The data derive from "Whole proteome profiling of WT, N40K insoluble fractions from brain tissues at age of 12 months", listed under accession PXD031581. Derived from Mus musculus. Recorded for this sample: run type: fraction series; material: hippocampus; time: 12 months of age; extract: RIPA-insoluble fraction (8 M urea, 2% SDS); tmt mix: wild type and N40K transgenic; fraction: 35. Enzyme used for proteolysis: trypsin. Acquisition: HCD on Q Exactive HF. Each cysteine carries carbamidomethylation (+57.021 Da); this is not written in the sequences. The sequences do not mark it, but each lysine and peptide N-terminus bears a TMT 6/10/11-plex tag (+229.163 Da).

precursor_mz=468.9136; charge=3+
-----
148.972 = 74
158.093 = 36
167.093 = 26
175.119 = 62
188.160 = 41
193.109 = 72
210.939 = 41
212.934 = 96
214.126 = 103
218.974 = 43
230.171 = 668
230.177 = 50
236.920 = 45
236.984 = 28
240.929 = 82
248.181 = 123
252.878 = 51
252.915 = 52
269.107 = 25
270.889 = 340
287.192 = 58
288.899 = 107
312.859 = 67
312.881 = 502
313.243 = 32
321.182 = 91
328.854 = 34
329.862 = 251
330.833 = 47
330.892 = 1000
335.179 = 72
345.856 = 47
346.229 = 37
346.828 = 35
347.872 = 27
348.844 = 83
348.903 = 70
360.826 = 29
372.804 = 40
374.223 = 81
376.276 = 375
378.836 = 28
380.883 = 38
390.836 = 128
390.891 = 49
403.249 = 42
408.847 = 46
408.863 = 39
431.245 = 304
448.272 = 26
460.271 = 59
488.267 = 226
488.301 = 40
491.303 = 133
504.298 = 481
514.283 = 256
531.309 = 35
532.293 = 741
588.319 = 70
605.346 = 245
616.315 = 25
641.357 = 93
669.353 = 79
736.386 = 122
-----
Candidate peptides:
1. GSGTHMNDK, 90%
Chemical formula: C52[13C]8H99N15[15N]2O19S | Calculated mass: 1403.7233 Da | Error: -3.1 ppm | Share of listed intensity explained: 46% | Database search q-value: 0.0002 | Source protein: Basigin (Bsg, P18572) | Organism: Mus musculus | Residues whose order the peaks leave open: none
Peak labels: 230.17 cleaved tag; 287.19 b1; 335.18 b5++; 346.23 a2; 374.22 b2; 376.28 y1; 403.25 a3; 431.25 b3; 491.30 y2; 504.30 a4; 514.28 b4-H2O; 532.29 b4; 588.32 y3-NH3; 605.35 y3; 641.36 a5; 669.35 b5; 736.39 y4